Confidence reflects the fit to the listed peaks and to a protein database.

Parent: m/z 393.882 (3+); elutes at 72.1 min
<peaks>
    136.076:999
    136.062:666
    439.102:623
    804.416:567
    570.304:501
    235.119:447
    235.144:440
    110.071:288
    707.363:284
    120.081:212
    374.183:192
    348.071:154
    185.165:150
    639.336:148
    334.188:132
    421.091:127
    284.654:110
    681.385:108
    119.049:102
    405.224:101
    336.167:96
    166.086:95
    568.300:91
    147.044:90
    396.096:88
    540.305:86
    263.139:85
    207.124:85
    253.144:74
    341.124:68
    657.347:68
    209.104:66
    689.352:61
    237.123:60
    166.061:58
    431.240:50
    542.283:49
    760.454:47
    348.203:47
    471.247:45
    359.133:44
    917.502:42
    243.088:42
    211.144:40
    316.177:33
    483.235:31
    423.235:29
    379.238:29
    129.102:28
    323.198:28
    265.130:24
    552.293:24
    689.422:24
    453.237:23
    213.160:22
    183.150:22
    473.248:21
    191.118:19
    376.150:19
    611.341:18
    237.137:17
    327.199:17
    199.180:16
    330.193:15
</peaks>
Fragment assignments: 166.086 y1 +F | 237.123 y2 +A | 374.183 y3 +H | 473.248 y4 +V | 570.304 y5 +P | 707.363 y6 +H | 804.416 y7 +P | 917.502 y8 +I | 263.139 b2 +YV | 235.144 a2 | 183.150 internal IP-28 | 185.165 internal VI-28 | 207.124 internal PH-28 | 209.104 internal HA | 211.144 internal IP | 213.160 internal VI | 235.119 internal PH | 334.188 internal HPV | 348.203 internal IPH | 405.224 internal PVHA | 431.240 internal PHPV | 471.247 internal HPVH | 568.300 internal PHPVH | 639.336 internal PHPVHA | 110.071 imm H | 120.081 imm F | 136.076 imm Y
ID: YVIPHPVHAF (prob. 0.99)
Modifications: none
Chemical formula: C59H82N14O12
Cleavages seen: 8 of 9
Species: Homo sapiens
Residues whose order the peaks leave open: Y1-V2

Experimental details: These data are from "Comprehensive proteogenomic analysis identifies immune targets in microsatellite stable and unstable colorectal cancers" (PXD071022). This one is from Homo sapiens. Recorded for this sample: material: primary tumor tissue (colon); clinical group: colorectal adenocarcinoma; extract: HLA class I peptides (W6/32 immunoprecipitation). Measurement was carried out with no protease digestion. Which instrument? Orbitrap Ascend.